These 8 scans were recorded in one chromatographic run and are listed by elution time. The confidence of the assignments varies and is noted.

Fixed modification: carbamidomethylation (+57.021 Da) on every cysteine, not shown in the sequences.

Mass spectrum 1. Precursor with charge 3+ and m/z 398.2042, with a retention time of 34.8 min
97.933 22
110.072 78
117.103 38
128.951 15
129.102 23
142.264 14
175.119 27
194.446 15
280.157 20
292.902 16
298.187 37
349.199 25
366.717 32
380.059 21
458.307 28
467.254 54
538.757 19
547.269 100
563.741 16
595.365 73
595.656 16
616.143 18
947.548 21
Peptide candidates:
1) VCSNHHGLIR [99%]
Peak annotations: imm H = 110.072, y1 = 175.119, y5++ = 298.187, y6++ = 366.717, y4 = 458.307, y8++ = 467.254, y9-NH3++ = 538.757, y9++ = 547.269, y5 = 595.365

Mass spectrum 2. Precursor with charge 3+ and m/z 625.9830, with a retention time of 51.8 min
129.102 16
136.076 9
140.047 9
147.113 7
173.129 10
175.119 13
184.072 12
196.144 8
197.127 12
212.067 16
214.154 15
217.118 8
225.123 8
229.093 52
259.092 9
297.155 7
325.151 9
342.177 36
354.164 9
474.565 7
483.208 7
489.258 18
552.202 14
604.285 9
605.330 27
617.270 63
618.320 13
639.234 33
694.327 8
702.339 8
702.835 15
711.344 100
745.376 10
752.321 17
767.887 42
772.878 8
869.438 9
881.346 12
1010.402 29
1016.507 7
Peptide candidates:
1) NNIIPNGHFHKDWQR [99%]
Peak annotations: y1 = 175.119, b2-NH3 = 212.067, b2 = 229.093, b3-NH3 = 325.151, b3 = 342.177, y3 = 489.258, y4 = 604.285, y11-H2O++ = 702.339, y11-NH3++ = 702.835, y11++ = 711.344, y12++ = 767.887, y6 = 869.438, y7 = 1016.507

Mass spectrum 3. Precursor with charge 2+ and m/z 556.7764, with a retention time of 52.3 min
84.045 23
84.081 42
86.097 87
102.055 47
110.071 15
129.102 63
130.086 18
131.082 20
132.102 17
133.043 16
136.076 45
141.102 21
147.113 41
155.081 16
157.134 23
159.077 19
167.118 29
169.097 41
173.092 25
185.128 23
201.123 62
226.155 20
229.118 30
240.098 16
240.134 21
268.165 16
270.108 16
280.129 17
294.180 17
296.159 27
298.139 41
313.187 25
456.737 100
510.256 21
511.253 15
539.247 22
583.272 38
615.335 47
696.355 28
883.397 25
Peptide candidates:
1) EAPAEPKEEL [90%]
Peak annotations: imm E-H2O = 84.045, imm K-NH3 = 84.081, imm L/I = 86.097, a1 = 102.055, y1 = 132.102, a2 = 173.092, internal APA = 240.134, b3-H2O = 280.129, b3 = 298.139, y8++ = 456.737, y5 = 615.335

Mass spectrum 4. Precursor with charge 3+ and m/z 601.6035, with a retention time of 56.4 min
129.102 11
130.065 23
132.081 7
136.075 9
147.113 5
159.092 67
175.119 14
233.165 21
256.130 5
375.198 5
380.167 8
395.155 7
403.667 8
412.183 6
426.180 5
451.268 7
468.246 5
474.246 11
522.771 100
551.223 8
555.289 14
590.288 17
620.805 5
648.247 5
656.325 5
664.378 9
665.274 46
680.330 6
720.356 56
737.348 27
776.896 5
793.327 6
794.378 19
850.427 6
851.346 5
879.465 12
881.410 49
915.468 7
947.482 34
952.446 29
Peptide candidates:
1) HGGGAGNNWASGFSQAER [99%]
Peak annotations: imm W = 159.092, y1 = 175.119, y3 = 375.198, b5 = 380.167, b9++ = 426.180, y5 = 590.288, b8-NH3 = 648.247, b8 = 665.274, y7 = 794.378, b9 = 851.346, y8 = 881.410, y9 = 952.446

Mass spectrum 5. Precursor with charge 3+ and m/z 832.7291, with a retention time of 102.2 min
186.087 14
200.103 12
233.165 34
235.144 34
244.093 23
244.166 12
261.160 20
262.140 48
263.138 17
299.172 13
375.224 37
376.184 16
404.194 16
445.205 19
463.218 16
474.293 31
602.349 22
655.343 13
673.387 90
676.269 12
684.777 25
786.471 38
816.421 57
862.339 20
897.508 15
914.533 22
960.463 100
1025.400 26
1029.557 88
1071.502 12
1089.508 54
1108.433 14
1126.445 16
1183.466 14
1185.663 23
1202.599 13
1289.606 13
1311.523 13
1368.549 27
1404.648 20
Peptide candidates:
1) YVDMHTDYTGQGVDQLAQVIDK [99%]
Peak annotations: internal GQ = 186.087, internal AQ = 200.103, a2 = 235.144, internal DQ = 244.093, y2 = 262.140, b2 = 263.138, internal AQV = 299.172, y3 = 375.224, y4 = 474.293, y5 = 602.349, y6 = 673.387, b12-NH3++ = 676.269, b12++ = 684.777, y7 = 786.471, b7 = 862.339, y8-NH3 = 897.508, y8 = 914.533, b8 = 1025.400, y9 = 1029.557, b9-H2O = 1108.433, b9 = 1126.445, b10 = 1183.466, b11 = 1311.523, b12 = 1368.549

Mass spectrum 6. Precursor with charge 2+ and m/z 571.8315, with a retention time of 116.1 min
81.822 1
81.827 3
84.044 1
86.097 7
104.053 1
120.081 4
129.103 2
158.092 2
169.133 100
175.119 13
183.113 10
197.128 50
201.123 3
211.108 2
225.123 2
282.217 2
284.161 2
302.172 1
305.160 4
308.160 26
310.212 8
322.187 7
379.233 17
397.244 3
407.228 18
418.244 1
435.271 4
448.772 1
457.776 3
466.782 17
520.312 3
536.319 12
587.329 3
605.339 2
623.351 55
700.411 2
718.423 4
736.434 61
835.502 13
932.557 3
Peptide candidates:
1) TVDLPPLYPK [80%]
2) none of these [20%]
Peak annotations: imm L/I = 86.097, y1-H2O = 129.103, b2-H2O = 183.113, b2 = 201.123, y3 = 407.228, y4 = 520.312

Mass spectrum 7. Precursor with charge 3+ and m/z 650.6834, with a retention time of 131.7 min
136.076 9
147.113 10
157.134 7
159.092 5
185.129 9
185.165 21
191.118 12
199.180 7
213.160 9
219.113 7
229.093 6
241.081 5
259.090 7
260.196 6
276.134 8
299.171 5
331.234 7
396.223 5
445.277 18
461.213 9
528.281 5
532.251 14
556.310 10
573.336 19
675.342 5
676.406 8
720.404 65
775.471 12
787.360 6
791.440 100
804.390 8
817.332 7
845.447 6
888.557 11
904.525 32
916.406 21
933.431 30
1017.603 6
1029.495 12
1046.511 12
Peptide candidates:
1) LVNNSFEELIAFQNALK [99%]
Peak annotations: y1 = 147.113, internal IA-CO = 157.134, internal IA = 185.129, a2 = 185.165, internal AF-CO = 191.118, b2 = 213.160, internal AF = 219.113, internal NN = 229.093, internal EE-H2O = 241.081, internal EE = 259.090, y2 = 260.196, internal FQ = 276.134, internal NAL = 299.171, y3 = 331.234, y7++ = 396.223, y4 = 445.277, internal AFQN = 461.213, b5 = 528.281, y5-NH3 = 556.310, y5 = 573.336, b6 = 675.342, y6 = 720.404, b7-NH3 = 787.360, y7 = 791.440, b7 = 804.390, y8 = 904.525, b8-NH3 = 916.406, b8 = 933.431, y9 = 1017.603, b9-NH3 = 1029.495, b9 = 1046.511

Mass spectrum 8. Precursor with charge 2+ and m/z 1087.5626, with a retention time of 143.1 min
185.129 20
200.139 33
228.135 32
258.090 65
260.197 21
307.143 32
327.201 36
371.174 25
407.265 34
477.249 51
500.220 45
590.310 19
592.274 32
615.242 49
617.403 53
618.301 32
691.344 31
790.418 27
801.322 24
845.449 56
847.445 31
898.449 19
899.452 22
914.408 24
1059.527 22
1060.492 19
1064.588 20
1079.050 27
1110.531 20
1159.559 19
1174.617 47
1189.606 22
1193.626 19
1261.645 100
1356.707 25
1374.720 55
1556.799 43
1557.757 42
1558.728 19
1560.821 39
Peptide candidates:
1) FGLYHSLYEWFNPLFLK [99%]
Peak annotations: y2 = 260.197, y3 = 407.265, a5 = 590.310, internal LYEW = 592.274, y5 = 617.403, b5 = 618.301, y13++ = 847.445, y8 = 1064.588, p-NH3++ = 1079.050, b9 = 1110.531, y9 = 1193.626, y10 = 1356.707, y12 = 1556.799

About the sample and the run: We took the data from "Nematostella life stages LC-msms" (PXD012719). The biological source of the sample is Nematostella vectensis. Digestion was done with trypsin. Peptides were fragmented with HCD and the spectra were recorded on Q Exactive.